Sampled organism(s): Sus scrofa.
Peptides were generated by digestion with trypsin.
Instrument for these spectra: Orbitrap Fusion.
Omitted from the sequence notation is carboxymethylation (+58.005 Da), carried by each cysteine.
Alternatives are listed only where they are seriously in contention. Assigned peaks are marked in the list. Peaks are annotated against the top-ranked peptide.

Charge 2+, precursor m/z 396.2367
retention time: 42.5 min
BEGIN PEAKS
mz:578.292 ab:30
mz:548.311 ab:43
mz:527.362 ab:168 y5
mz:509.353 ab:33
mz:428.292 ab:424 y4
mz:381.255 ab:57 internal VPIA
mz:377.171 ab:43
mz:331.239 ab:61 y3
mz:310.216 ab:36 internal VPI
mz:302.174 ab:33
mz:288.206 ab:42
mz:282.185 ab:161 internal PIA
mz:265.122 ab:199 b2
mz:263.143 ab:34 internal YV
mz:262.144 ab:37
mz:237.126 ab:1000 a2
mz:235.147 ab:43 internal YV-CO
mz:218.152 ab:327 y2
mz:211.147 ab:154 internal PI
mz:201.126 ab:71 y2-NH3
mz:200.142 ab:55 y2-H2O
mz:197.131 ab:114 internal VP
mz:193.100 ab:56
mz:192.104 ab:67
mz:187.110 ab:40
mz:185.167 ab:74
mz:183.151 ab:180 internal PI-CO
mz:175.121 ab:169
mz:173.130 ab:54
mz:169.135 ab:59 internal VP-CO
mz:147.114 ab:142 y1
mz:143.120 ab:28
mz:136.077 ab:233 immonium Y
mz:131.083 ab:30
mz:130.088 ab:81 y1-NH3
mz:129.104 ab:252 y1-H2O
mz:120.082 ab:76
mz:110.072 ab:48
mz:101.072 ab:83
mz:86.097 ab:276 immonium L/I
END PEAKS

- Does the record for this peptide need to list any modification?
  No, none to report.

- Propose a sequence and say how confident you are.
  TYVPIAK
Est. probability: 0.99

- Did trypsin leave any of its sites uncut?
  There are none.

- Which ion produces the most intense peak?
  m/z 237.126 represents a2, namely the first 2 residues (TY), charge 1+, minus CO.

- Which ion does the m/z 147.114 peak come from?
  Peak m/z 147.114 -> y1: the last residue (K), charge 1+.

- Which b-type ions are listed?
  b2.